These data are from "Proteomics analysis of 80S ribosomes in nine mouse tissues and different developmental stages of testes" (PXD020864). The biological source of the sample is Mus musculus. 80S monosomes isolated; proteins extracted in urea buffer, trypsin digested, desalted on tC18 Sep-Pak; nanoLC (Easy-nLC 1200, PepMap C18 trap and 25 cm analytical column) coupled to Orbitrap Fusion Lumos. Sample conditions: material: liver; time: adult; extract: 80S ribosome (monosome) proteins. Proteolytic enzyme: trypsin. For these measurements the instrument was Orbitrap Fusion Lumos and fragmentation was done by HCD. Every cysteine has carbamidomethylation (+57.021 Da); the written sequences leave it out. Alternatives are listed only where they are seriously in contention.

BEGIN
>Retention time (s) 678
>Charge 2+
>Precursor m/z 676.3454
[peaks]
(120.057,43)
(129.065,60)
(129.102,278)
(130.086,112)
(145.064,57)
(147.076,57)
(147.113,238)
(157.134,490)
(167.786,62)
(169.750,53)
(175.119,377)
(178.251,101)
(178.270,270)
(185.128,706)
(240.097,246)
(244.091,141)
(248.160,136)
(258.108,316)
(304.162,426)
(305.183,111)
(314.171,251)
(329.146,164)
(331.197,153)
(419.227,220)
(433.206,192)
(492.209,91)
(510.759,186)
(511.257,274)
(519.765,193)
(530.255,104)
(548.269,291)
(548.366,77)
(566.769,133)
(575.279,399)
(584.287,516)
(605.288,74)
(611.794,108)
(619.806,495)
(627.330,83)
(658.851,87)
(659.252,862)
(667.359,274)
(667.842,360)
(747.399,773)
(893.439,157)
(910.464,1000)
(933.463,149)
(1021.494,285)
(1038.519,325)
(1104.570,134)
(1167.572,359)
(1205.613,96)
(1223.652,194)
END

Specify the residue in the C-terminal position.
K, that is, lysine.

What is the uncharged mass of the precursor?
A neutral mass of 1350.676 Da follows from (m/z − 1.00728) × 2.

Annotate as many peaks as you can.
147.113 = y1+ | 248.160 = y2+ | 305.183 = y3+ | 419.227 = y4+ | 548.269 = y5+ | 747.399 = y7+ | 910.464 = y8+ | 1038.519 = y9+ | 519.765 = y9++ | 1167.572 = y10+ | 584.287 = y10++ | 619.806 = y11++ | 185.128 = b2+ | 314.171 = b3+ | 605.288 = b5+ | 933.463 = b8+ | 129.102 = y1-H2O+ | 130.086 = y1-NH3+ | 530.255 = y5-H2O+ | 893.439 = y8-NH3+ | 1021.494 = y9-NH3+ | 510.759 = y9-H2O++ | 511.257 = y9-NH3++ | 575.279 = y10-H2O++ | 157.134 = a2+ | 667.842 = parent-NH3++ | 240.097 = int. EQ-H2O | 244.091 = int. EN | 258.108 = int. EQ | 329.146 = int. AEQ | 492.209 = int. AEQY

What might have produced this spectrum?
LAEQYAKENGTK
Confidence: 99%

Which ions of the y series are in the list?
y1, y2, y3, y4, y5, y7, y8, y9, y10 and y11.